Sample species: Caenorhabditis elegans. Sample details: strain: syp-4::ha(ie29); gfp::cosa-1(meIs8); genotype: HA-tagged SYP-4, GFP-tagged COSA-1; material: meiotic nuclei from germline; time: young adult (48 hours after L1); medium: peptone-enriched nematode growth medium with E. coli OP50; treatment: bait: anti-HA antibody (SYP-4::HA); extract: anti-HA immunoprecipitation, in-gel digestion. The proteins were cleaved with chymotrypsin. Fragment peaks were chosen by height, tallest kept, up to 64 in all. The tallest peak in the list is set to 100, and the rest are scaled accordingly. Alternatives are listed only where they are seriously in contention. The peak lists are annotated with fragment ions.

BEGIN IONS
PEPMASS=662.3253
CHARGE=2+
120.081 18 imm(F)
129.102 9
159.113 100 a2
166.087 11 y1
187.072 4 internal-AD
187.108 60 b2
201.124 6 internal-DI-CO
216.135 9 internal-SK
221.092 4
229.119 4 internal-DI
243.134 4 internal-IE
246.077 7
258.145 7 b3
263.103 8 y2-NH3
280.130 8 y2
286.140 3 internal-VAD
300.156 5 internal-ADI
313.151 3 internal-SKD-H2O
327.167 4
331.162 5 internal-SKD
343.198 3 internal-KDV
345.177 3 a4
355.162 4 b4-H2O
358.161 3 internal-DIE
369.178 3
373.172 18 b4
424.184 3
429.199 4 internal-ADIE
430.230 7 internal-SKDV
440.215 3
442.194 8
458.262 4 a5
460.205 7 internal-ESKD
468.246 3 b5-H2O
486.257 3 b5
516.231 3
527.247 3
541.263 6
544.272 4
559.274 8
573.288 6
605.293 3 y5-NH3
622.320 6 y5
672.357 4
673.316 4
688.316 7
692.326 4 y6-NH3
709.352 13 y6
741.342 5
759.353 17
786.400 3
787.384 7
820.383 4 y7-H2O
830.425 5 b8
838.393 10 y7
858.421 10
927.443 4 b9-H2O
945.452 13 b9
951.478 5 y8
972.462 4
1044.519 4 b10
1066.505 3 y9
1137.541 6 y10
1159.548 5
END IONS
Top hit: SVADIESKDVNF
Certainty: very high
Modifications: none; Calculated mass: 1322.6354 Da; Mass error: +0.5 ppm; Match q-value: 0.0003; Taxon: Caenorhabditis elegans; Precursor neutral mass: 1322.636 Da